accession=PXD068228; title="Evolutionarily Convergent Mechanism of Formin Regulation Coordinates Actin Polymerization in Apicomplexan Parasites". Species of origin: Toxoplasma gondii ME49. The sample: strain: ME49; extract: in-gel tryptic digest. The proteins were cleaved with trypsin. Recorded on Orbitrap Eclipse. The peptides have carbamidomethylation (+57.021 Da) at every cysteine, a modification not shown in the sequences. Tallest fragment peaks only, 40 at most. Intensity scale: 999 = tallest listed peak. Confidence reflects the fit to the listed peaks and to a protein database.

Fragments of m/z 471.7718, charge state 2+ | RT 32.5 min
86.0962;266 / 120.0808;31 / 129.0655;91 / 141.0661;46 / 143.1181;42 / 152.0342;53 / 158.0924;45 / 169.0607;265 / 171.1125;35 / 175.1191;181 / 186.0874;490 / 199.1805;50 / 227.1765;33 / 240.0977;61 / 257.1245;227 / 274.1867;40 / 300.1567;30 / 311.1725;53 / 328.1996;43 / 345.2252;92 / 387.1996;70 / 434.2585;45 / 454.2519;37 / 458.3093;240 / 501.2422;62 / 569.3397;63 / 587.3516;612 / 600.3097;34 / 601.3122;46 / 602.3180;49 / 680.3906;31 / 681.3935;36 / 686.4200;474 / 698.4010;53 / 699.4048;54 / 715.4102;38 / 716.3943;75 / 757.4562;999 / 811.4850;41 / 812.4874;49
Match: GQAVELAVR (prob. 99%)
PTMs: none; Elemental formula: C40H71N13O13; Precursor error: -0.4 ppm; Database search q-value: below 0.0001; Organism: Toxoplasma gondii
Peak labels: 86.0962 imm(L/I), 143.1181 AV-28 internal, 158.0924 a2, 169.0607 b2-17, 171.1125 AV internal, 175.1191 y1, 186.0874 b2, 240.0977 b3-17, 257.1245 b3, 274.1867 y2, 300.1567 AVE internal, 328.1996 y3-17, 345.2252 y3, 434.2585 y8-18^2+, 458.3093 y4, 569.3397 y5-18, 587.3516 y5, 686.4200 y6, 757.4562 y7